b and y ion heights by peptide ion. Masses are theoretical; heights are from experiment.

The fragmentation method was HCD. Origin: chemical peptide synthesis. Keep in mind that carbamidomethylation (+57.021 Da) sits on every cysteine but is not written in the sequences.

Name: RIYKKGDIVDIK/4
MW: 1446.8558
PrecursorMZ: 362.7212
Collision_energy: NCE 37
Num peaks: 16
147.113 999 y1
260.197 689 y2
270.192 300 b2
287.836 70 b7^3
294.192 20 y5^2
345.227 140 b5^2
373.737 190 b6^2
375.224 320 y3
431.251 549 b7^2
433.256 270 b3
474.292 390 y4
487.793 130 b8^2
561.351 380 b4
689.446 130 b5
746.467 90 b6
861.494 160 b7

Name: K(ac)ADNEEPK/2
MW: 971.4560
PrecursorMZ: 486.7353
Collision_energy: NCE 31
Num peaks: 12
147.113 160 y1
242.150 220 b2
244.166 999 y2
357.177 110 b3
373.208 60 y3
471.220 30 b4
502.251 70 y4
600.262 90 b5
616.294 170 y5
729.305 90 b6
731.321 679 y6
802.358 669 y7

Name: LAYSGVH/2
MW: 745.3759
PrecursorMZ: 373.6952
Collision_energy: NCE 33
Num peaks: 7
156.077 999 y1
185.128 110 b2
255.145 90 y2
312.167 110 y3
399.199 200 y4
562.262 160 y5
633.299 140 y6

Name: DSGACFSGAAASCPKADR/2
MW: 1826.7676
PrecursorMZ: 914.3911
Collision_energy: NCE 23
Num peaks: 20
175.119 240 y1
331.125 70 b4
361.183 100 y3
491.155 110 b5
586.331 400 y5
638.224 90 b6
725.256 110 b7
746.361 70 y6
749.332 230 y14^2
784.851 80 y15^2
813.362 100 y16^2
833.393 360 y7
853.315 100 b9
856.878 999 y17^2
904.431 410 y8
924.352 240 b10
975.468 390 y9
1046.505 80 y10
1103.526 450 y11
1337.627 240 y13

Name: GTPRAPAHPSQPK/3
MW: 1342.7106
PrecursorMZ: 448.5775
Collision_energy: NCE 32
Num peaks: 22
147.113 60 y1
159.076 80 b2
244.166 370 y2
278.658 330 y5^2
290.664 10 b6^2
347.188 80 y6^2
394.712 210 b8^2
412.230 40 b4
431.233 10 y8^2
443.238 50 b9^2
459.256 160 y4
483.267 60 b5
486.754 70 b10^2
550.783 90 b11^2
556.309 999 y5
580.320 10 b6
593.328 230 y11^2
599.310 20 b12^2
651.357 819 b7
693.368 20 y6
788.416 260 b8
861.458 10 y8

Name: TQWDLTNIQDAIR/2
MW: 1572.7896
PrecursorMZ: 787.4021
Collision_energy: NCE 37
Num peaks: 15
175.119 380 y1
230.114 999 b2
288.203 100 y2
359.240 679 y3
416.193 50 b3
474.267 180 y4
531.220 70 b4
602.326 330 y5
644.304 20 b5
715.410 280 y6
829.453 440 y7
930.500 819 y8
1043.584 639 y9
1158.611 589 y10
1344.691 729 y11

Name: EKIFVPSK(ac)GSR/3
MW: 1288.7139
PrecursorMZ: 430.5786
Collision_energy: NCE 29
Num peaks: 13
175.119 90 y1
245.143 40 y4^2
258.145 170 b2
262.151 40 y2
319.172 460 y3
337.185 999 y6^2
371.229 80 b3
489.278 360 y4
518.297 160 b4
576.310 679 y5
617.366 140 b5
673.363 819 y6
772.431 10 y7

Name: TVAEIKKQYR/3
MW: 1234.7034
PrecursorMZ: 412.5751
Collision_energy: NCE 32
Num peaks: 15
175.119 110 y1
201.123 180 b2
272.160 20 b3
297.672 10 y4^2
338.182 50 y2
361.719 200 y5^2
418.261 310 y6^2
466.241 230 y3
482.782 110 y7^2
518.301 999 y8^2
567.835 120 y9^2
594.336 639 y4
722.431 460 y5
835.515 210 y6
964.557 40 y7